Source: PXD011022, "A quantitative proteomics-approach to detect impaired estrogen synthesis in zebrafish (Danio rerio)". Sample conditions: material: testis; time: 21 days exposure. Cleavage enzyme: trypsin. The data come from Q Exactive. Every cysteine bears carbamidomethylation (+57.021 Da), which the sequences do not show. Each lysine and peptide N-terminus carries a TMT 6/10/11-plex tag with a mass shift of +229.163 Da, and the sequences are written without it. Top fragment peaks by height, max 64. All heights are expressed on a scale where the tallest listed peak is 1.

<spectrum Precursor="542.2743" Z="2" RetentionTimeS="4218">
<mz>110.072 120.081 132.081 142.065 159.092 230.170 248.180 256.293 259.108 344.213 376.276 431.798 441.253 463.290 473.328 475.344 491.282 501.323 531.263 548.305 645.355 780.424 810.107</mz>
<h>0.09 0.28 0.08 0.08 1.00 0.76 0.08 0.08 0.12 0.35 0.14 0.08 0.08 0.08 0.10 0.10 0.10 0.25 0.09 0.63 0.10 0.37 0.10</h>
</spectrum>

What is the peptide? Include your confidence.
NFGPYWA, probable, 95%

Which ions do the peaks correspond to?
120.081 [imm. F] | 159.092 [imm. W] | 230.170 [whole tag] | 344.213 [b1] | 463.290 [a2] | 491.282 [b2] | 548.305 [b3] | 645.355 [b4]

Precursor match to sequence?
-4.4 ppm, based on a calculated m/z of 542.2767.

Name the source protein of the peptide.
Si:ch211-113d11.5 (si:ch211-113d11.5, A0A140LH96), residues 164 to 170.